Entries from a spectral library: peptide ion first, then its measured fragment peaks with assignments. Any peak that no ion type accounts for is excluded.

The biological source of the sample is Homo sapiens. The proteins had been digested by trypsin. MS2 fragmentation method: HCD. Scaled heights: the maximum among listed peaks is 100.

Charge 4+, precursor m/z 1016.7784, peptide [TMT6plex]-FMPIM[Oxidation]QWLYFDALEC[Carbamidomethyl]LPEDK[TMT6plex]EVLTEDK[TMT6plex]
159.092[100][imm. W]  880.989[58][y11++]  993.511[51][b6+]  230.170[46][cleaved tag]  718.416[43][b4+]  376.276[34][y1+]  508.280[30][b2+]  136.076[29][imm. Y]
865.453[22][b5+]  721.393[18][y4+]  834.478[17][y5+]  1082.073[17][y14++]  120.081[16][imm. F]  710.428[15][y8++]  377.239[14][b1+]  426.166[14][int YFD]
276.102[14][int M[Oxidation]Q]  1292.668[14][b8+]  491.303[14][y2+]  1179.589[12][b7+]  101.072[12][imm. Q]  620.346[11][y3+]  1386.703[11][y19++]  185.129[9][int AL]
1761.969[9][y11+ 13C]  1760.966[5][y11+]  1062.587[5][y7+]
How sure: 99%